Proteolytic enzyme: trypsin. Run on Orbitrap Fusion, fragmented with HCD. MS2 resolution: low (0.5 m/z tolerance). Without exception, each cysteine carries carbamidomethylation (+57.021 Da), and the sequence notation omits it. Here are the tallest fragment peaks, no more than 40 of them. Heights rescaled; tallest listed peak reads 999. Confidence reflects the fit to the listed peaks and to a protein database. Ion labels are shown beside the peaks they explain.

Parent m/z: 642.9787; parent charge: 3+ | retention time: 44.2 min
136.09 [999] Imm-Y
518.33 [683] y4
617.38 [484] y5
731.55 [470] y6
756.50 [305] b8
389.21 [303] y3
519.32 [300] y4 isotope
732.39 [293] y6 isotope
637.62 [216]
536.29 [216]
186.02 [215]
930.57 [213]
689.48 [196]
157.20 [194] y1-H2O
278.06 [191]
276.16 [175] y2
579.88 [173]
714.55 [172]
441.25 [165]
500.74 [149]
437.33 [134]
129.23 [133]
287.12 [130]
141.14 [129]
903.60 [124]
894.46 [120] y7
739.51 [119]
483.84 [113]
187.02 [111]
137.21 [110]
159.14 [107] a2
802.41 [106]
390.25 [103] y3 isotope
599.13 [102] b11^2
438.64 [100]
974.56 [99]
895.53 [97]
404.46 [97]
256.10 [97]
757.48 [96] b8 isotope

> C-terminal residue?
Arginine, symbol R.

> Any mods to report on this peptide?
The answer is no.

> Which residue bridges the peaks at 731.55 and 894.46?
Difference 162.91, in line with tyrosine (Y) (residue mass 163.06).

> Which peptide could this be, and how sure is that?
1. ADGKTPADYNYNVEITR | almost certain, 99%

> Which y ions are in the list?
y2, y3, y4, y5, y6 and y7.

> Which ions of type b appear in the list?
b8 and b11.

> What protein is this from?
Fructose-1,6-bisphosphate aldolase (fba, A0A1S1NYK5), residues 110 to 126.